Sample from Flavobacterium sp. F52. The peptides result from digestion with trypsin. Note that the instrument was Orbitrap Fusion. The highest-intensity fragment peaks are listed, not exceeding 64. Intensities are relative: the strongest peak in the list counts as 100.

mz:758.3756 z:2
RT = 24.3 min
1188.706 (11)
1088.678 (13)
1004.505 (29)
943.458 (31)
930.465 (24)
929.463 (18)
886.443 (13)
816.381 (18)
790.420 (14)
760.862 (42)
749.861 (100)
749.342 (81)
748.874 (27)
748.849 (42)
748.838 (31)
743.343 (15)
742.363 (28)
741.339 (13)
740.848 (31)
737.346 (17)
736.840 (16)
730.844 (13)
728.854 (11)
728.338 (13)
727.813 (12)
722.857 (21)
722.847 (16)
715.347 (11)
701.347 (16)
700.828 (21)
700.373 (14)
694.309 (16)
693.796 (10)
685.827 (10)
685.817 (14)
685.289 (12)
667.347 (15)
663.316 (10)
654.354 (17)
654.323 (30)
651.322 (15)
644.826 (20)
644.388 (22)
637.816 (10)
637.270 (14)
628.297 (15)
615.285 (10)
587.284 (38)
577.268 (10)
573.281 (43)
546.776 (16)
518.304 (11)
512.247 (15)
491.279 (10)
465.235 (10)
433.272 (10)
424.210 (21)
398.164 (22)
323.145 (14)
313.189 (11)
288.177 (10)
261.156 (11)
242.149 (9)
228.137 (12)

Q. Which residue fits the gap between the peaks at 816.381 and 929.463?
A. Between the peaks lies a gap of 113.082, matching leucine or isoleucine (L/I), for which the residue mass is 113.084.

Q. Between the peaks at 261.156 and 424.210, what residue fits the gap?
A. The gap amounts to 163.054; the matching residue is tyrosine (Y) at residue mass 163.063.

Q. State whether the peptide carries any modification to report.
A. Nope.

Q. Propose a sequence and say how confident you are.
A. AHNHLGWIYYNK
Chance of being right: 99%

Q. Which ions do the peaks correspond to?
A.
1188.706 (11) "none"
1088.678 (13) "none"
1004.505 (29) "none"
943.458 (31) "y7"
930.465 (24) "none"
929.463 (18) "b8"
886.443 (13) "y6"
816.381 (18) "b7"
790.420 (14) "none"
760.862 (42) "none"
749.861 (100) "precursor-NH3++"
749.342 (81) "none"
748.874 (27) "none"
748.849 (42) "none"
748.838 (31) "none"
743.343 (15) "none"
742.363 (28) "none"
741.339 (13) "none"
740.848 (31) "none"
737.346 (17) "none"
736.840 (16) "none"
730.844 (13) "none"
728.854 (11) "none"
728.338 (13) "none"
727.813 (12) "none"
722.857 (21) "y11++"
722.847 (16) "none"
715.347 (11) "none"
701.347 (16) "none"
700.828 (21) "none"
700.373 (14) "y5"
694.309 (16) "none"
693.796 (10) "none"
685.827 (10) "none"
685.817 (14) "none"
685.289 (12) "none"
667.347 (15) "none"
663.316 (10) "none"
654.354 (17) "none"
654.323 (30) "y10++"
651.322 (15) "none"
644.826 (20) "none"
644.388 (22) "none"
637.816 (10) "none"
637.270 (14) "none"
628.297 (15) "b10++"
615.285 (10) "none"
587.284 (38) "y4"
577.268 (10) "none"
573.281 (43) "b5"
546.776 (16) "b9++"
518.304 (11) "none"
512.247 (15) "none"
491.279 (10) "none"
465.235 (10) "b8++"
433.272 (10) "none"
424.210 (21) "y3"
398.164 (22) "none"
323.145 (14) "b3"
313.189 (11) "none"
288.177 (10) "none"
261.156 (11) "y2"
242.149 (9) "none"
228.137 (12) "none"

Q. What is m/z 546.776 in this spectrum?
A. mz=546.776; ion=b9++; description=the first 9 residues (AHNHLGWIY), charge 2+

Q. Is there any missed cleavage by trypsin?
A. It has none.

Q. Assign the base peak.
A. The peak at m/z 749.861 is the ion precursor-NH3++, which here means the whole peptide after loss of ammonia.